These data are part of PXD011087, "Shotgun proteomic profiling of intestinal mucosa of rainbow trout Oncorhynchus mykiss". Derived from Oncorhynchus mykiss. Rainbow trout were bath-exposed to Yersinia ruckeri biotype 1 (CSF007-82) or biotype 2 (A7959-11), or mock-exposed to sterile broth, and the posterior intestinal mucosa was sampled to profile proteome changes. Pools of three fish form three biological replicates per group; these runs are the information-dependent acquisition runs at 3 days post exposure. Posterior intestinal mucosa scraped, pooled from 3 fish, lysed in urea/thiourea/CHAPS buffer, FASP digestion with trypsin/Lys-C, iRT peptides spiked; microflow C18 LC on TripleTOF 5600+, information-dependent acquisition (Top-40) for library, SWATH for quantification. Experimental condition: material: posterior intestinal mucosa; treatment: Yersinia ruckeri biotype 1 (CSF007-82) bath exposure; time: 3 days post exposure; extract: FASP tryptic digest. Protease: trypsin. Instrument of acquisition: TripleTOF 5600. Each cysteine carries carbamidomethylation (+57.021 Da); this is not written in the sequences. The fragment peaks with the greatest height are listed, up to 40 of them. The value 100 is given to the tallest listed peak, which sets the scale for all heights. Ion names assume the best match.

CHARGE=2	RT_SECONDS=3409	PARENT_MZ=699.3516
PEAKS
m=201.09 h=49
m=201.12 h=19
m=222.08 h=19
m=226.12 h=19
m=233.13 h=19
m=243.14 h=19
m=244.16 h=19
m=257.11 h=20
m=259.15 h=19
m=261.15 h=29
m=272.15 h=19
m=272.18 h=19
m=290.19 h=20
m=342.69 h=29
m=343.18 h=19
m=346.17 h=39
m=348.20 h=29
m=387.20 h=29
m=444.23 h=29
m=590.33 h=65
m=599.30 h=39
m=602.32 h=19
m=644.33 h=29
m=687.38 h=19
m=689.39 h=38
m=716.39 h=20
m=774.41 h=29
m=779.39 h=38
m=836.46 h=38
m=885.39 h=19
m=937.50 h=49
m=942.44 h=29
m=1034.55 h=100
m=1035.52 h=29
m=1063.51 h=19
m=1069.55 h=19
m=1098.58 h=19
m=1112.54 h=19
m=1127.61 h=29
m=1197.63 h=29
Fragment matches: 261.15: y2 +NK; 689.39: y6; 836.46: y7 +F; 937.50: y8 +T; 1034.55: y9 +P; 1197.63: y10 +Y; 201.09: b2 +AE
Leading candidate: AEYPTFVELSNK 99%
PTMs: none
Chemical formula: C64H96N14O21
Calculated mass: 1396.6874 Da
Share of listed intensity explained: 29%
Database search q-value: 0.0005